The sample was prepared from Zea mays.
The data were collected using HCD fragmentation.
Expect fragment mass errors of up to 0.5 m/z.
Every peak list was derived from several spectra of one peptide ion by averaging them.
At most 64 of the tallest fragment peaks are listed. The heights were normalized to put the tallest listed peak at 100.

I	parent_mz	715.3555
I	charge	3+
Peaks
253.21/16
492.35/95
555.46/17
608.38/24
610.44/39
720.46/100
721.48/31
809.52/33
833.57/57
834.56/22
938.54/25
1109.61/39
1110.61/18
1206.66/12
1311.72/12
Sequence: LRQPDAQENGW(+15.99)LLDGYPR, fairly high
Modified residues: oxidation on W11 | Elemental formula: C94H142N28O30 | Theoretical neutral mass: 2143.0447 Da | Matched intensity: 96% | Cleavages seen: 7 of 17 | Source protein: Adenylate kinase, chloroplastic (ADK1, P43188) | Protein positions: 77-94 | Species: Zea mays
Peak annotations: 253.21: b2-NH3+; 492.35: y4+; 555.46: b10++; 610.44: b5+; 720.46: y6+; 721.48: y6+ M+1; 809.52: b7+; 833.57: y7+; 834.56: y7+ M+1; 938.54: b8+; 1109.61: b10+; 1110.61: b10+ M+1; 1206.66: y10+; 1311.72: b11+